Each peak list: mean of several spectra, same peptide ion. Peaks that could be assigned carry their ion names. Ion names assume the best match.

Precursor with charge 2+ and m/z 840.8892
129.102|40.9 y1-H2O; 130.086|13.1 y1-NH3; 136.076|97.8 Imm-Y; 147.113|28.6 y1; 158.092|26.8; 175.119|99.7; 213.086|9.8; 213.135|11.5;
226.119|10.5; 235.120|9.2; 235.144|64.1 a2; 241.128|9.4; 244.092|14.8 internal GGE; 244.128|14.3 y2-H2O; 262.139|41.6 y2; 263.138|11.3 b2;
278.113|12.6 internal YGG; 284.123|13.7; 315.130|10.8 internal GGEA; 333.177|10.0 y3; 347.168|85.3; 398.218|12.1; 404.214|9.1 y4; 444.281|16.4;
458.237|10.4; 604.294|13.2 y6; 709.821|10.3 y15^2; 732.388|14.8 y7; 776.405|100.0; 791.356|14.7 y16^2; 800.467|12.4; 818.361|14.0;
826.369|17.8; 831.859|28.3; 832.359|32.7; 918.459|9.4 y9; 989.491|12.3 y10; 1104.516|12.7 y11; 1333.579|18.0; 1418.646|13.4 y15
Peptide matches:
- VYGGEADAADKAEAAN(deam)K, probability 99%
Molecular formula: C70H109N19O29 | Share of listed intensity explained: 47% | Backbone bonds with an ion: 11 of 16 | Organism: Escherichia coli

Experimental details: Taxon: Escherichia coli. For these spectra the fragmentation method was HCD.